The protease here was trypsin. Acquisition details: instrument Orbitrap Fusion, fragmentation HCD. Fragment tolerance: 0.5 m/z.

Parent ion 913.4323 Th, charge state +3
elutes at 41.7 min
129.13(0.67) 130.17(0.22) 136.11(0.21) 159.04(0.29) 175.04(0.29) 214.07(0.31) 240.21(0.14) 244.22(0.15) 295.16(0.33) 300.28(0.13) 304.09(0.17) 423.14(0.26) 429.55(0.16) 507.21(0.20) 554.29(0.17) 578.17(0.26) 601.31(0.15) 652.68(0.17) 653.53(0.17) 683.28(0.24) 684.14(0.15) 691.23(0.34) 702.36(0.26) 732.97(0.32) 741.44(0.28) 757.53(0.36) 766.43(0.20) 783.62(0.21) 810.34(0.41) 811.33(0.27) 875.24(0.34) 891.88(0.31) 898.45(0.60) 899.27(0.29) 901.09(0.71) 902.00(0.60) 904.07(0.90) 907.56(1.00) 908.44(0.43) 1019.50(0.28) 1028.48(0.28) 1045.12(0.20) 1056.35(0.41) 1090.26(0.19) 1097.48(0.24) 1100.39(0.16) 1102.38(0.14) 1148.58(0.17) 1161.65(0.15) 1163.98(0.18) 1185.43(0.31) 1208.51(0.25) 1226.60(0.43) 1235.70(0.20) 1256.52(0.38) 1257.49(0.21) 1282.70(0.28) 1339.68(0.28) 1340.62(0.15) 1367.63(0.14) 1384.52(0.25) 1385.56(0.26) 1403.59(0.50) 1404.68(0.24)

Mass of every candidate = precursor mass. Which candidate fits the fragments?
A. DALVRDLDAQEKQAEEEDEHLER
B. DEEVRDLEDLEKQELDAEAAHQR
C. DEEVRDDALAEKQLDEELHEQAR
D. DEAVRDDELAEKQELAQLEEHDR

Option A, DALVRDLDAQEKQAEEEDEHLER. b and y ions matched: 17 for A, 3 for B, 4 for C and 5 for D.

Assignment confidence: near certain, 99%
Explained peaks:
- 175.04: y1 +R
- 304.09: y2 +E
- 554.29: y4 +HL
- 683.28: y5 +E
- 1056.35: y8 +EED
- 1185.43: y9 +E
- 1256.52: y10 +A
- 1384.52: y11 +Q
- 652.68: y16^3+
- 875.24: y22^3+
- 898.45: b8
- 1097.48: b10 +AQ
- 1226.60: b11 +E
- 1028.48: b18^2+
- 1282.70: b22^2+
- 766.43: b7-17
- 1208.51: b11-18
- 732.97: b13-18^2+
- 1019.50: b18-18^2+
- 159.04: a2
- 1161.65: b20^2+ or y19-18^2+
- 907.56: p-18^3+
- 899.27: b8 isotope
- 1257.49: y10 isotope
- 1385.56: y11 isotope